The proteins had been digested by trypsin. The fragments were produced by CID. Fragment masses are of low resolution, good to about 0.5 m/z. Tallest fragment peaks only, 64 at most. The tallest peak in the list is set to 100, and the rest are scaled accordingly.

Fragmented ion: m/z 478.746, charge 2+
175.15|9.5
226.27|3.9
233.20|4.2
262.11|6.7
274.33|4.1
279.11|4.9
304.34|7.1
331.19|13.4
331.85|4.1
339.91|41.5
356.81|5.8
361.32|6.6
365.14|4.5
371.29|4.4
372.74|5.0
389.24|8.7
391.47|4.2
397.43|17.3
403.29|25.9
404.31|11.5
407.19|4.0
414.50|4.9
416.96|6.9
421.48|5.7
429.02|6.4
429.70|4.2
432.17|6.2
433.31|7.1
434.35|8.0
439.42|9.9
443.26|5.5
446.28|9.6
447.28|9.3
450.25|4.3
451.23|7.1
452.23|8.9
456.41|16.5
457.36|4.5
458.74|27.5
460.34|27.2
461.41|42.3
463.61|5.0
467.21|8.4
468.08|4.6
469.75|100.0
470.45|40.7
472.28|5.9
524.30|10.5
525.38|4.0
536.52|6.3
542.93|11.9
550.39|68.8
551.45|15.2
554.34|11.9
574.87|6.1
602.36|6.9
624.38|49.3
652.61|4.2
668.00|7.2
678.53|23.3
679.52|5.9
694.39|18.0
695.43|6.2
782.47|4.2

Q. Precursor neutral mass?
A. Neutral mass = 2 × (m/z − 1.00728) = 955.477 Da.

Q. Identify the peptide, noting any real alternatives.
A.
#1 YDKFVER	very strong

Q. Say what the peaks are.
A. y1 175.15; y2 304.34; y3 403.29; y4 550.39; y5 678.53; y5^2 339.91; y6^2 397.43; b2 279.11; b3 407.19; b4 554.34; b6 782.47; b3-H2O 389.24; precursor-H2O^2 469.75; y4+i 551.45; y5+i 679.52

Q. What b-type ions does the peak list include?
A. b2, b3, b4 and b6.

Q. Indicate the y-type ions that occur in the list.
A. y1, y2, y3, y4, y5 and y6.

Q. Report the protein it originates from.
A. Dynein beta chain, ciliary (CGI_10005381, K1PAG1), residues 415 to 421; the same sequence is also encoded elsewhere (other genes: 1).

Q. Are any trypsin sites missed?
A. The enzyme failed to cut after K3, giving a count of 1.